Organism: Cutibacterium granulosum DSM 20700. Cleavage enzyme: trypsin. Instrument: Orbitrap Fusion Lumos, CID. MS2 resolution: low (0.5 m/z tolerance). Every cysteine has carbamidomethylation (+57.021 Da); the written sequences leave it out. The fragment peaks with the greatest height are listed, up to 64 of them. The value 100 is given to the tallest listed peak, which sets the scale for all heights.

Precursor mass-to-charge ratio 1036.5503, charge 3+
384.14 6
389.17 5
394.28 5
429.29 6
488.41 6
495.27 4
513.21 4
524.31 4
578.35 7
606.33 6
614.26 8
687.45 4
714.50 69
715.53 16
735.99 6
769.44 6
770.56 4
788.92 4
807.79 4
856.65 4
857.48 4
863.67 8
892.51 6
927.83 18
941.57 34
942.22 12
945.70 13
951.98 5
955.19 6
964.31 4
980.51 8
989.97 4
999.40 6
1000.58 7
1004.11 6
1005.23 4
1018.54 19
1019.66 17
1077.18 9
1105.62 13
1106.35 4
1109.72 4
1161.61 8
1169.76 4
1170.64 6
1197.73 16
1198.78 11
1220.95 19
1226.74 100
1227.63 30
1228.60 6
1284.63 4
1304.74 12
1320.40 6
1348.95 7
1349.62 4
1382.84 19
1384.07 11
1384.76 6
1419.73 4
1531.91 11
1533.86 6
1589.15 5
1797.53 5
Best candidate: AVVAAGAQTEGHIVNLGHGVPAQTDPEVLTR
Estimated probability: 99%
Lower-ranked matches: n/a
PTMs: none | Formula: C134H219N41O44 | Calculated monoisotopic mass: 3106.6160 Da | Precursor error: +4.2 ppm | Explained intensity: 59% | Cleavages seen: 14 of 30 | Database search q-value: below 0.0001 | Species: Cutibacterium granulosum | Precursor neutral mass: 3106.629 Da
Fragment assignments:
384.14 6 ?
389.17 5 ?
394.28 5 b5-18
429.29 6 ?
488.41 6 y4
495.27 4 ?
513.21 4 ?
524.31 4 ?
578.35 7 ?
606.33 6 ?
614.26 8 y11^2
687.45 4 ?
714.50 69 y6
715.53 16 y6+i
735.99 6 ?
769.44 6 b9
770.56 4 ?
788.92 4 y15^2
807.79 4 ?
856.65 4 ?
857.48 4 ?
863.67 8 b18^2
892.51 6 ?
927.83 18 ?
941.57 34 b20^2
942.22 12 ?
945.70 13 ?
951.98 5 y18^2
955.19 6 ?
964.31 4 ?
980.51 8 ?
989.97 4 ?
999.40 6 ?
1000.58 7 ?
1004.11 6 ?
1005.23 4 ?
1018.54 19 ?
1019.66 17 ?
1077.18 9 y20^2
1105.62 13 y21^2
1106.35 4 ?
1109.72 4 ?
1161.61 8 ?
1169.76 4 ?
1170.64 6 ?
1197.73 16 b25^2
1198.78 11 ?
1220.95 19 y23^2
1226.74 100 y11
1227.63 30 y11+i
1228.60 6 ?
1284.63 4 ?
1304.74 12 b14
1320.40 6 y25^2
1348.95 7 y26^2
1349.62 4 ?
1382.84 19 y13
1384.07 11 ?
1384.76 6 ?
1419.73 4 y28^2
1531.91 11 b16
1533.86 6 ?
1589.15 5 ?
1797.53 5 ?